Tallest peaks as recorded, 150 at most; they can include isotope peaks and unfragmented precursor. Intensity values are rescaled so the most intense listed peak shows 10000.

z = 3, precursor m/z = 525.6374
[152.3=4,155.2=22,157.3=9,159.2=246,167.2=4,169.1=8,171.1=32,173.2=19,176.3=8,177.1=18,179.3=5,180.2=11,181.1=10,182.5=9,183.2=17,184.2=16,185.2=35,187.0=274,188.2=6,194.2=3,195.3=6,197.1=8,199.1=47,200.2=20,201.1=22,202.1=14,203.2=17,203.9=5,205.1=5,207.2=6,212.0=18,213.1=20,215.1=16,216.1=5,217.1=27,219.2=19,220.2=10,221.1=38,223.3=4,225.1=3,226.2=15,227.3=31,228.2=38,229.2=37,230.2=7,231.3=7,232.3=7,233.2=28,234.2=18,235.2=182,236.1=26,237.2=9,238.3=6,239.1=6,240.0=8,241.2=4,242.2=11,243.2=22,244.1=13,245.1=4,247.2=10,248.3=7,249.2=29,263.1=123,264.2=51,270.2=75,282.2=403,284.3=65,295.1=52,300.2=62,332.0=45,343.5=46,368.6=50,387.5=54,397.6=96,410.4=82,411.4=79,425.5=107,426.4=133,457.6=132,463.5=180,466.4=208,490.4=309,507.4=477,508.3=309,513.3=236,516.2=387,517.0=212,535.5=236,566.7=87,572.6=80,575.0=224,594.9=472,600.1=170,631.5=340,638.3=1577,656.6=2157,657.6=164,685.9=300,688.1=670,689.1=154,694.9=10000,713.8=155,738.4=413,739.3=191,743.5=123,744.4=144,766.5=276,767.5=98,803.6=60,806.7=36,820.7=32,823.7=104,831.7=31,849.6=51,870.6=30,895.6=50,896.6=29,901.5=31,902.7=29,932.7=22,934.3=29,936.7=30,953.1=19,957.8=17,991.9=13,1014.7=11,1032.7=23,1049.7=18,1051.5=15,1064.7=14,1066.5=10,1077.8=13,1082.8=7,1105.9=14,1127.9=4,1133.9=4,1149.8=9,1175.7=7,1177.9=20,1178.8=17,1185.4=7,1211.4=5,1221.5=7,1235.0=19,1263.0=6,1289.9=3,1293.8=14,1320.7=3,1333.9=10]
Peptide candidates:
1. SVLSGVVIDLDK[+8.0142]EGK[+8.0142] 90%
PTMs: a heavy SILAC label on K12 and a heavy SILAC label on K15
Elemental formula: C56[13C]12H119N13[15N]4O24
Theoretical neutral mass: 1573.8898 Da
Intensity explained: 54%
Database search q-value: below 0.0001
Taxon: Staphylococcus aureus
Observed mass: 1573.890 Da
Order taken from the database: S1-V2, G5-K15
Interpreted peaks:
  159.2 a2
  187.0 b2
  282.2 b3-H2O
  594.9 y11²⁺
  638.3 y12²⁺
  685.9 y13-H2O²⁺
  694.9 y13²⁺

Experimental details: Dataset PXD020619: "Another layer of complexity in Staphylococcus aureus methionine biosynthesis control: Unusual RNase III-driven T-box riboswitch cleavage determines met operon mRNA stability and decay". This sample is of Staphylococcus aureus subsp. aureus str. Newman origin. Conditions of this sample: strain: Newman; material: cells; medium: chemically defined medium without methionine; treatment: methionine addition after methionine deprivation; dose: 10 mM methionine. enzyme=trypsin. Fragment m/z values are accurate only to about 0.5.